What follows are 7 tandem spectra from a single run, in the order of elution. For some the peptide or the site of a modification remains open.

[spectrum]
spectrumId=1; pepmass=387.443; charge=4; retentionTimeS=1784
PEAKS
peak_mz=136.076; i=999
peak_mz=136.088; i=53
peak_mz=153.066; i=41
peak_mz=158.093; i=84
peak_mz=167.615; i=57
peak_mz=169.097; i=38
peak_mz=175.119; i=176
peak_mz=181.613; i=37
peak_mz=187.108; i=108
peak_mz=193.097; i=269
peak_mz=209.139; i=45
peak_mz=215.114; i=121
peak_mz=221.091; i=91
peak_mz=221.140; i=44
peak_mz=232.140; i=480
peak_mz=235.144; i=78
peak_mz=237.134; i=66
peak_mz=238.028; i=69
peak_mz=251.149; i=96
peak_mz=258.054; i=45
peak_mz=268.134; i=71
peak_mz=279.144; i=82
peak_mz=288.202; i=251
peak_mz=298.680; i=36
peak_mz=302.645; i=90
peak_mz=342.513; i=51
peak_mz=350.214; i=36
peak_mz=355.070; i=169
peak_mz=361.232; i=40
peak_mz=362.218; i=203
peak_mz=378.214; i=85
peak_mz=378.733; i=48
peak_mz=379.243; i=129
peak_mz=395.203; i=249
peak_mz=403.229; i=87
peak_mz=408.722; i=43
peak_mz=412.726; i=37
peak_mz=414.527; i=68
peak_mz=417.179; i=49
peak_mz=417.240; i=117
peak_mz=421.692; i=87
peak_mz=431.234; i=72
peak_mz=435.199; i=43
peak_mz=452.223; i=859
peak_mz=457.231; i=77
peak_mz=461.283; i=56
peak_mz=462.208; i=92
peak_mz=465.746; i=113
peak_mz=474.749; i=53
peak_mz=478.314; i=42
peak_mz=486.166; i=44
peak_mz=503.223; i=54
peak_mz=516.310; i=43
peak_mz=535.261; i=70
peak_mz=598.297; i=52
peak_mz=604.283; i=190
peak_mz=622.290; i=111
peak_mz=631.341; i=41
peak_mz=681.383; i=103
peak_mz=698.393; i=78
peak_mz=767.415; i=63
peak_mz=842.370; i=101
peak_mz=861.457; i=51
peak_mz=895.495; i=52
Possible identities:
1. KIHVYGYSM(ox)GYGR, probability 99%
Share of listed intensity explained: 62%
Protein match: 14 kDa phosphohistidine phosphatase (Phpt1, Q9DAK9)
Neutral mass: 1545.743 Da
Residues the ladder does not order: K1-H3, Y5-G6
Assigned peaks: {"175.12": "y1", "232.14": "y2", "395.20": "y3", "452.22": "y4", "379.24": "b3", "478.31": "b4", "698.39": "b6", "861.46": "b7", "431.23": "b7++", "474.75": "b8++", "158.09": "y1-NH3", "215.11": "y2-NH3", "435.20": "y4-NH3", "535.26": "y5-CH4SO", "622.29": "y6-CH4SO", "361.23": "b3-H2O", "362.22": "b3-NH3", "181.61": "b3-NH3++", "461.28": "b4-NH3", "465.75": "b8-H2O++", "193.10": "int YG-CO", "209.14": "int HV-CO", "221.09": "int YG", "237.13": "int HV", "251.15": "int IH", "136.08": "Imm-Y"}

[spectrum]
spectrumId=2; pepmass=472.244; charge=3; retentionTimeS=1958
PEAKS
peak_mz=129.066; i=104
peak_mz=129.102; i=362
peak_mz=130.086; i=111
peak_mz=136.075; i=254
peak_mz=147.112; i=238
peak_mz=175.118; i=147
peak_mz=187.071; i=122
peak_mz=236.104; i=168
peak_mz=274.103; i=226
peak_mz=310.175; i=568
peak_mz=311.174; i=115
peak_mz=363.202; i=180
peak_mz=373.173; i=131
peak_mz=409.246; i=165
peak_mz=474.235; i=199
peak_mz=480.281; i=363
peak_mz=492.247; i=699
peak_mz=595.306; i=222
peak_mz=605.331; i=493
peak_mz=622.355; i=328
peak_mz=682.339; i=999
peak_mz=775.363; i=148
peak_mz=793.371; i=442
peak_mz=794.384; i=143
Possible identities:
1. KAYELQSDAVYK, probability 99%
Share of listed intensity explained: 83%
Protein match: Nebulin (Neb, A0A571BF58)
Neutral mass: 1413.710 Da
Residues the ladder does not order: K1-Y3
Assigned peaks: {"147.11": "y1", "310.18": "y2", "409.25": "y3", "480.28": "y4", "595.31": "y5", "682.34": "y6", "363.20": "b3", "492.25": "b4", "605.33": "b5", "129.10": "y1-H2O", "130.09": "y1-NH3", "793.37": "y7-NH3", "474.24": "b4-H2O", "187.07": "int DA", "274.10": "int SDA", "373.17": "int SDAV", "136.08": "Imm-Y"}

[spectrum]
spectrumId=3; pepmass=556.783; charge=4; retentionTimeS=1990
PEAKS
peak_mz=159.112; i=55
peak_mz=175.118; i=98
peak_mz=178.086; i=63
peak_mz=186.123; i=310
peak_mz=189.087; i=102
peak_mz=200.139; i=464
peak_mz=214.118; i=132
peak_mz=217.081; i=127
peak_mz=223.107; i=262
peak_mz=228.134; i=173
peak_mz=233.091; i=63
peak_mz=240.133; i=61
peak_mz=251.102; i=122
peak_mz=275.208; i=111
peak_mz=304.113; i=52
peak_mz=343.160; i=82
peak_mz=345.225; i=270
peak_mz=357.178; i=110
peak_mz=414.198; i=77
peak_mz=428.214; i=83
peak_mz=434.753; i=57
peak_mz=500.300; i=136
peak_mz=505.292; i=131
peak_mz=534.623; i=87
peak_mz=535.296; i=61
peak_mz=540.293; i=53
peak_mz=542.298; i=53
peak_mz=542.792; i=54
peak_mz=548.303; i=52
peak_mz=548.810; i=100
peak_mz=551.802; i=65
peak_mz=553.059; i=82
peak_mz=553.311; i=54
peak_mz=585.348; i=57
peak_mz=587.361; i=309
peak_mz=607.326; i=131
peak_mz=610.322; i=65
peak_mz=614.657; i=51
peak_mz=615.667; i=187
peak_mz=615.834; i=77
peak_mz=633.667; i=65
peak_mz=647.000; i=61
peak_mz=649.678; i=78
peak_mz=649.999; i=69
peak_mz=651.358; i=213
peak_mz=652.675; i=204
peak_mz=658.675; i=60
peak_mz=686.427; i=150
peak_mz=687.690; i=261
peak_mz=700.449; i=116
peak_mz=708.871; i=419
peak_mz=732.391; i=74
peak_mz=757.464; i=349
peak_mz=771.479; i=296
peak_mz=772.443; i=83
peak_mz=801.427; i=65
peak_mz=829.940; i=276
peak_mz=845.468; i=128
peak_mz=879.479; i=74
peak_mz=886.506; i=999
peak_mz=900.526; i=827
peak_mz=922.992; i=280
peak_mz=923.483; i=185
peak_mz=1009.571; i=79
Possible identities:
1. YSESVK(gg)DAQEKLEQAEKK, probability 99%
Share of listed intensity explained: 28%
Protein match: Tropomyosin beta chain (Tpm2, P58774)
Neutral mass: 2223.103 Da
Residues the ladder does not order: E10-K11, E13-E16
Assigned peaks: {"275.21": "y2", "732.39": "y6", "845.47": "y7", "551.80": "y9++", "615.83": "y10++", "651.36": "y11++", "708.87": "y12++", "829.94": "y13++", "879.48": "y14++", "922.99": "y15++", "615.67": "y15+++", "658.68": "y16+++", "687.69": "y17+++", "251.10": "b2", "607.33": "y10-NH3++", "233.09": "b2-H2O", "223.11": "a2", "304.11": "int SES"}

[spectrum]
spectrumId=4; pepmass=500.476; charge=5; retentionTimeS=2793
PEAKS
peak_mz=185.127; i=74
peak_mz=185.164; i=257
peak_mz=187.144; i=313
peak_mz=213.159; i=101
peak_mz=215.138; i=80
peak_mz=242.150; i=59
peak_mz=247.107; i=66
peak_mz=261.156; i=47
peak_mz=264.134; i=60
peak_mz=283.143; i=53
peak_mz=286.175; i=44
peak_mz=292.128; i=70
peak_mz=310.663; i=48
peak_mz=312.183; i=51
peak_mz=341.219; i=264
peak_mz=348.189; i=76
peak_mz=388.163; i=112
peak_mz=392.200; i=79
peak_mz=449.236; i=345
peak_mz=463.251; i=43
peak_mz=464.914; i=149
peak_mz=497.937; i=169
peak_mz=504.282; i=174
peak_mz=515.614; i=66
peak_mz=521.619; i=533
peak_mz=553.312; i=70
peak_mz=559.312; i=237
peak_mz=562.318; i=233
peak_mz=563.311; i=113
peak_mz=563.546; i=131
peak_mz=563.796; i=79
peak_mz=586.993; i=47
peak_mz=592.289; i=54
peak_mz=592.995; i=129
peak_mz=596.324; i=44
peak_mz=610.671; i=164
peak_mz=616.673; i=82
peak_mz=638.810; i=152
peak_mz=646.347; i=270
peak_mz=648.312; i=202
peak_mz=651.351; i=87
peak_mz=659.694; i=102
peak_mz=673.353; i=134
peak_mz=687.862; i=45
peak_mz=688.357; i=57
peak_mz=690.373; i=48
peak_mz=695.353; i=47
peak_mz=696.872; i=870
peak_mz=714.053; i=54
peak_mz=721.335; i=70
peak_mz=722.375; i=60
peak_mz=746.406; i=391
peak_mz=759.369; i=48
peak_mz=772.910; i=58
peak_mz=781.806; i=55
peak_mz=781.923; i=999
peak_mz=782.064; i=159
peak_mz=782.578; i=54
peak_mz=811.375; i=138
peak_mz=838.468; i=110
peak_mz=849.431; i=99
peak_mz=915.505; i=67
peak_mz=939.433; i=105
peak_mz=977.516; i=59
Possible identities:
1. VIQYFATIAVTGEKKKEEATSGK, probability 99%
Share of listed intensity explained: 66%
Protein match: Myosin-1 (Myh1, Q5SX40)
Neutral mass: 2497.344 Da
Residues the ladder does not order: V1-I2, G12-E13, A19-K23
Assigned peaks: {"463.25": "y5", "592.29": "y6", "721.34": "y7", "849.43": "y8", "977.52": "y9", "553.31": "y10++", "646.35": "y12++", "696.87": "y13++", "464.91": "y13+++", "746.41": "y14++", "497.94": "y14+++", "781.92": "y15++", "521.62": "y15+++", "838.47": "y16++", "559.31": "y16+++", "593.00": "y17+++", "616.67": "y18+++", "213.16": "b2", "341.22": "b3", "504.28": "b4", "651.35": "b5", "687.86": "y13-H2O++", "688.36": "y13-NH3++", "772.91": "y15-H2O++", "915.51": "y18-H2O++", "185.16": "a2", "185.13": "int IA", "187.14": "int TI-CO", "215.14": "int TI", "242.15": "int IQ", "264.13": "int QY-CO", "286.18": "int ATI", "292.13": "int QY"}

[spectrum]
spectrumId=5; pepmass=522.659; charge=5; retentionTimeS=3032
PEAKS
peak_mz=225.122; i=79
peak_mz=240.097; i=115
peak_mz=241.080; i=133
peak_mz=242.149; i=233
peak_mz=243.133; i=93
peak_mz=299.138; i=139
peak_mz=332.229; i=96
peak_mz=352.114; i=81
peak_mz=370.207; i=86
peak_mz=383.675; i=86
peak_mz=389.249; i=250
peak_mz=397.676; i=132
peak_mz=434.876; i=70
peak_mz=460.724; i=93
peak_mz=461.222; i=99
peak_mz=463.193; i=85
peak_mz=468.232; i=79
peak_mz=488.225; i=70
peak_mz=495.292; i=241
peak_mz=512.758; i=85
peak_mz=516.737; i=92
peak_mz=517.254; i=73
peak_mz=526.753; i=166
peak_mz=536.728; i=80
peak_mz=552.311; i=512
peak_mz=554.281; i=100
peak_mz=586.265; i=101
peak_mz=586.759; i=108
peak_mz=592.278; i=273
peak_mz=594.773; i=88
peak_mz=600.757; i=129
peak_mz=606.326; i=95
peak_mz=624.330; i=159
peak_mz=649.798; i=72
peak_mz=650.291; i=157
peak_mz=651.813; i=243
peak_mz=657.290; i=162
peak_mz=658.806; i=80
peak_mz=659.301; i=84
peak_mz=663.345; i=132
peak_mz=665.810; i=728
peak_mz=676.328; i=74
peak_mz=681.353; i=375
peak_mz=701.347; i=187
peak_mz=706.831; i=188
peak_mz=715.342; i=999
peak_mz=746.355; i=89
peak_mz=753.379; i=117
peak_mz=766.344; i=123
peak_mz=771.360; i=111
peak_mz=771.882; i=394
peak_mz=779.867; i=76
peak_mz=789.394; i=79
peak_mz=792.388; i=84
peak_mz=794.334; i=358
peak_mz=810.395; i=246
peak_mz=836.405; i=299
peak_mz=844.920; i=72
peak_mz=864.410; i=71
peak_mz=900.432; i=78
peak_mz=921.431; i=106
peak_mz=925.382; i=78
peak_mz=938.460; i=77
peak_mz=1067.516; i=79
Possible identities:
1. LQQFFNHHMFVLEQEEYK(gg)K, probability 80%
2. LQQFFNHHMFVLEQEEYKK(gg), probability 15%
Neutral mass: 2608.259 Da
Assigned peaks (best match): {"389.25": "y2", "552.31": "y3", "681.35": "y4", "810.40": "y5", "938.46": "y6", "242.15": "b2", "370.21": "b3", "526.75": "b8++", "592.28": "b9++", "665.81": "b10++", "715.34": "b11++", "771.88": "b12++", "836.41": "b13++", "900.43": "b14++", "663.35": "y4-H2O", "792.39": "y5-H2O", "921.43": "y6-NH3", "460.72": "y6-H2O++", "461.22": "y6-NH3++", "225.12": "b2-NH3", "657.29": "b10-NH3++", "706.83": "b11-NH3++", "243.13": "int LE"}

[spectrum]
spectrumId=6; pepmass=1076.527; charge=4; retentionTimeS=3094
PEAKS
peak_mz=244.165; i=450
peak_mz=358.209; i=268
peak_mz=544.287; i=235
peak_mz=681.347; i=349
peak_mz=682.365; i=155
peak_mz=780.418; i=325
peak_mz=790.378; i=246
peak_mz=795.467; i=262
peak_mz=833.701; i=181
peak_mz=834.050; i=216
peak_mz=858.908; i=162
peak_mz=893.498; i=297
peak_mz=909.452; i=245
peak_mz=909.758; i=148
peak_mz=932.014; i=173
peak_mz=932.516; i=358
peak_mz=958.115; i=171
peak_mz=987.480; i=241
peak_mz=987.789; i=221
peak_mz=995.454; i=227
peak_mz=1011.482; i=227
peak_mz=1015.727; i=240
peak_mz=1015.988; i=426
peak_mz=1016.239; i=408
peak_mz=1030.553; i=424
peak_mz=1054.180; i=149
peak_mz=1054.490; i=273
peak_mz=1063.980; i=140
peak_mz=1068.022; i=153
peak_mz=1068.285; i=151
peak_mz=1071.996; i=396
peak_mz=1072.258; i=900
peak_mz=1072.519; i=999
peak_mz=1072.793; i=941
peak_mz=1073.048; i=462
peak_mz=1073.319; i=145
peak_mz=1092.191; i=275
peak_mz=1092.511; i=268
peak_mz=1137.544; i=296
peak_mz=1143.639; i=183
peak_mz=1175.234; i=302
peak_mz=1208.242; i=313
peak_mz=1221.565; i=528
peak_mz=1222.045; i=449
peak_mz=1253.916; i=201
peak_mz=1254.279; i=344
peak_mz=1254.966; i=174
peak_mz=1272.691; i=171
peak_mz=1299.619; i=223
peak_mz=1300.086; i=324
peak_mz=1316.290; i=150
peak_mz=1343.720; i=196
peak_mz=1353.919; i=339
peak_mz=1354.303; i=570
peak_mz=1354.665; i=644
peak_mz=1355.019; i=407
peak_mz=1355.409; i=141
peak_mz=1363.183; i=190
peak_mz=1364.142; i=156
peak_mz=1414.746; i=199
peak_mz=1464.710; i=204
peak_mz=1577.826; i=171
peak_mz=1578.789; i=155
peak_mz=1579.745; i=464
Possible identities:
1. LRQFHLHWGSSDDHGSEHTVDGVKYAAELHLVHWNPK, probability 99%
Share of listed intensity explained: 47%
Protein match: Carbonic anhydrase 3 (Ca3, P16015)
Neutral mass: 4302.079 Da
Residues the ladder does not order: L1-L6, W8-D12, G15-E17, T19-D21, P36-K37
Assigned peaks: {"244.17": "y2", "358.21": "y3", "544.29": "y4", "681.35": "y5", "780.42": "y6", "893.50": "y7", "1030.55": "y8", "1143.64": "y9", "1272.69": "y10", "1343.72": "y11", "1414.75": "y12", "1577.83": "y13", "795.47": "b6", "932.52": "b7", "1464.71": "b12", "1579.75": "b13", "790.38": "b13++", "858.91": "b14++", "995.45": "b17++", "1063.98": "b18++", "1221.57": "b21++", "833.70": "b22+++", "1299.62": "b23++", "987.48": "b26+++", "1054.18": "b28+++", "1137.54": "b30+++", "1175.23": "b31+++", "1208.24": "b32+++", "1354.67": "b24-H2O++", "1072.26": "precursor-NH3++++"}

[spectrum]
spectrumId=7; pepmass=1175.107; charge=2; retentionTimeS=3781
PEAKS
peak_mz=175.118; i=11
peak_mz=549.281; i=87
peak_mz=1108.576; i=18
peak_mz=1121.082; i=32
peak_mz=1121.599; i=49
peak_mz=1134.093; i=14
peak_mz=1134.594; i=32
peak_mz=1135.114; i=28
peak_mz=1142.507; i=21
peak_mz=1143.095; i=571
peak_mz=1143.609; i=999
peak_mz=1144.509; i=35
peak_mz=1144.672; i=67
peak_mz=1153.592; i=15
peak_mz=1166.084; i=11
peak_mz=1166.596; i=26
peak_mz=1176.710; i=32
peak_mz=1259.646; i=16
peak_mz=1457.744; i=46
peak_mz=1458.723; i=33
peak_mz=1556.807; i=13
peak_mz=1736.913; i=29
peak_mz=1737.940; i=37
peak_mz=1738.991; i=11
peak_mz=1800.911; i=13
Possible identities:
1. LTGM(ox)AFRVPTPNVSVVDLTC(cam)R, probability 90%
Share of listed intensity explained: 10%
Neutral mass: 2348.199 Da
Residues the ladder does not order: L1-R7, P9-T10, P11-D17, L18-C20
Assigned peaks: {"175.12": "y1", "549.28": "y4", "1259.65": "y11", "1457.74": "y13", "1556.81": "y14", "1800.91": "b17", "1166.08": "precursor-H2O++", "1166.60": "precursor-NH3++"}

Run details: Sample species: Mus musculus. Tibialis anterior muscles pooled per group (3-6 mice), proteins extracted and trypsin digested, diGly (K-ε-GG) peptides enriched with the PTMScan Ubiquitin Remnant Motif kit, LC-MS/MS on Orbitrap Fusion Lumos. Protease used: trypsin. Instrument: Orbitrap Fusion Lumos; fragmentation: HCD.